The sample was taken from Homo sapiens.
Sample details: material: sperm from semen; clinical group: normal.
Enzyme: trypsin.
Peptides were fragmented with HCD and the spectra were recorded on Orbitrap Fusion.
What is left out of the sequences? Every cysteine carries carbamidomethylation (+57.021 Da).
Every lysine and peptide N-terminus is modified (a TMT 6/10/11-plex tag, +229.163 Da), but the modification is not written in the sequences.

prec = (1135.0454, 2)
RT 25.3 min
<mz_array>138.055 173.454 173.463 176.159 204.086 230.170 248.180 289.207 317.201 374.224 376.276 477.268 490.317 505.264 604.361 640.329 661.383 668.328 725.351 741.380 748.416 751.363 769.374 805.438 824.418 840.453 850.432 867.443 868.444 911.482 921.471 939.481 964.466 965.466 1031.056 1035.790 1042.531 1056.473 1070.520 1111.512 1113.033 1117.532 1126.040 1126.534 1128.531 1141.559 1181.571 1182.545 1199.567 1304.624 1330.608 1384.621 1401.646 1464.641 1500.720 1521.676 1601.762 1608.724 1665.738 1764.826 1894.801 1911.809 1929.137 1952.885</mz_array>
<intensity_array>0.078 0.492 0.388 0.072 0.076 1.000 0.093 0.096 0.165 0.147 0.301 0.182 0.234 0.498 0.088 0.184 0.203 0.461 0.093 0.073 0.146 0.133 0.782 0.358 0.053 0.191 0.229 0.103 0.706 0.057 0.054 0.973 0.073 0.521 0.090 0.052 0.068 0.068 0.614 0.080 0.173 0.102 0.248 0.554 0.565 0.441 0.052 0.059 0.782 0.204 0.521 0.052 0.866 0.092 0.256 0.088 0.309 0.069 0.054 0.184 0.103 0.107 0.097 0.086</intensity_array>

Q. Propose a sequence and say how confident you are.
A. SGMYTVAMAYCGSGNNK, probability 0.99

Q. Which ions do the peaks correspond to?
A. 376.276 [y(1)] | 490.317 [y(2)] | 604.361 [y(3)] | 661.383 [y(4)] | 748.416 [y(5)] | 805.438 [y(6)] | 965.466 [y(7)] | 1128.531 [y(8)] | 1199.567 [y(9)] | 1330.608 [y(10)] | 1401.646 [y(11)] | 1500.720 [y(12)] | 1601.762 [y(13)] | 1764.826 [y(14)] | 1952.885 [y(16)] | 317.201 [b(1)] | 374.224 [b(2)] | 505.264 [b(3)] | 668.328 [b(4)] | 769.374 [b(5)] | 868.444 [b(6)] | 939.481 [b(7)] | 1070.520 [b(8)] | 1141.559 [b(9)] | 1304.624 [b(10)] | 1464.641 [b(11)] | 1521.676 [b(12)] | 1665.738 [b(14)] | 1111.512 [y(8)-NH3] | 1182.545 [y(9)-NH3] | 1384.621 [y(11)-NH3] | 751.363 [b(5)-H2O] | 850.432 [b(6)-H2O] | 921.471 [b(7)-H2O] | 289.207 [a(1)] | 477.268 [a(3)] | 640.329 [a(4)] | 741.380 [a(5)] | 840.453 [a(6)] | 911.482 [a(7)] | 1042.531 [a(8)] | 1126.040 [p-H2O(2+)] | 1126.534 [p-NH3(2+)] | 230.170 [whole tag]

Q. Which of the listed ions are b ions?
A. b1, b2, b3, b4, b5, b6, b7, b8, b9, b10, b11, b12 and b14.

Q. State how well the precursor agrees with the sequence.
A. +0.9 ppm, based on a calculated m/z of 1135.0444.

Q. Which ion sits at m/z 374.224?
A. The signal at m/z 374.224 corresponds to b(2), namely the first 2 residues (SG), charge 1+.